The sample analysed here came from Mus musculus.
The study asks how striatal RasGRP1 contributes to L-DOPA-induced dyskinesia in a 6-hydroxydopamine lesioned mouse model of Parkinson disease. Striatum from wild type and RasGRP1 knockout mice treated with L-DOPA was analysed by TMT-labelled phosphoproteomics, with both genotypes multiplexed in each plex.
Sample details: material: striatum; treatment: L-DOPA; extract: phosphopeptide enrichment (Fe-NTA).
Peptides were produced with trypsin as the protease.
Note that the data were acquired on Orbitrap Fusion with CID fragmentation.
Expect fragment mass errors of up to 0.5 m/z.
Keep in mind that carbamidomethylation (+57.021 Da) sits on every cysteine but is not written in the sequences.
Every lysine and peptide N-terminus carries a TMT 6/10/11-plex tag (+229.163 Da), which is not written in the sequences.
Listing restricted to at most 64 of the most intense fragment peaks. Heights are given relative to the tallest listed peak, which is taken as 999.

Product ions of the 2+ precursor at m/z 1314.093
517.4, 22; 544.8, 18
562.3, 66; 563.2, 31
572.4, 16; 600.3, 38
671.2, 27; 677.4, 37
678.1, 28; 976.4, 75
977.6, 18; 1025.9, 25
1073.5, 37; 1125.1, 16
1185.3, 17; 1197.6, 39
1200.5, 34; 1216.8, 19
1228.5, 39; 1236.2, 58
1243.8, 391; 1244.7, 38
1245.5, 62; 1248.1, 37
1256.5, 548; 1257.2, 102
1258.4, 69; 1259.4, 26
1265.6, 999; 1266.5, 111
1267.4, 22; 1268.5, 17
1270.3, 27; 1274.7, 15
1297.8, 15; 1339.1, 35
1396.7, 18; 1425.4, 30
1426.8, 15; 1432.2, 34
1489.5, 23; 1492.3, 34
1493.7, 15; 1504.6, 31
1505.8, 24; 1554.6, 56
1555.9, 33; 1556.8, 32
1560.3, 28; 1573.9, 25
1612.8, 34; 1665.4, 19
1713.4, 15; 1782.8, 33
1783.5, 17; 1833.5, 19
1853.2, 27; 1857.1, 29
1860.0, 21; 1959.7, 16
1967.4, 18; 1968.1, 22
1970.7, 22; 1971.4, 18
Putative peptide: GPSEAPQEAEAEEGATS[Phospho]DGEK
Est. probability: 70%
Lower-ranked matches: GPSEAPQEAEAEEGAT[Phospho]SDGEK (confidence 15%)
Protein: A-kinase anchor protein 12 (Akap12, Q9WTQ5); Residues: 568-588; Precursor neutral mass: 2626.171 Da
Peak identities for the first candidate:
562.3	y(3)
677.4	y(4)
600.3	b(4)
1554.6	b(13)
1504.6	y(13)-H3PO4
1968.1	b(18)-H3PO4
1197.6	a(10)
563.2	y(3) isotope
1505.8	y(13)-H3PO4 isotope